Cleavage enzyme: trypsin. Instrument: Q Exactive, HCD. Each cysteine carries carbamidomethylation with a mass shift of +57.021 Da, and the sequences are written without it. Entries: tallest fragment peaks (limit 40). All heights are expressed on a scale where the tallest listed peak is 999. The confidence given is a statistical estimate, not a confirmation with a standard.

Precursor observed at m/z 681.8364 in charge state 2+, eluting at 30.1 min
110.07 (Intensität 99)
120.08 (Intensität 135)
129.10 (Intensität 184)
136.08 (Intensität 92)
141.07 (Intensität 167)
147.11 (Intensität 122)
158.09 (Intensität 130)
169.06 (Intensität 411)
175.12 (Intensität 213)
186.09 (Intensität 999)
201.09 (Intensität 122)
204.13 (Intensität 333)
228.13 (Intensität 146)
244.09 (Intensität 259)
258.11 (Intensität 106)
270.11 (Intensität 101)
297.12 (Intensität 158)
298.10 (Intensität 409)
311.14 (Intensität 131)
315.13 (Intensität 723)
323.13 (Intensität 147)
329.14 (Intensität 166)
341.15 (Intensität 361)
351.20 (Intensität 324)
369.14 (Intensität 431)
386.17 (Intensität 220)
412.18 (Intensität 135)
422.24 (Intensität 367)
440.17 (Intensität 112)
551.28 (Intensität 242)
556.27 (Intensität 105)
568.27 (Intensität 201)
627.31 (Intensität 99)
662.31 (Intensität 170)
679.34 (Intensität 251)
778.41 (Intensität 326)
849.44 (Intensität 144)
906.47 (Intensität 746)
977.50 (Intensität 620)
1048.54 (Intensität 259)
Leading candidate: ANEAAGAVQEAFGK
Match probability: 99%
Mods: none; Theoretical neutral mass: 1361.6575 Da; Intensity explained: 84%; Cleavages seen: 12 of 13; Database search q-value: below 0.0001; Neutral mass: 1361.658 Da; Residues the ladder does not order: A1-N2
Annotated peaks:
120.08  F immonium
129.10  y1-H2O
147.11  y1
158.09  a2
169.06  b2-NH3
186.09  b2
201.09  EA internal
204.13  y2
228.13  VQ internal
244.09  NE internal
258.11  QE internal
297.12  b3-H2O
298.10  b3-NH3
311.14  QEA-H2O internal
315.13  b3
329.14  QEA internal
351.20  y3
369.14  b4-NH3
386.17  b4
422.24  y4
440.17  b5-NH3
551.28  y5
662.31  y6-NH3
679.34  y6
778.41  y7
849.44  y8
906.47  y9
977.50  y10
1048.54  y11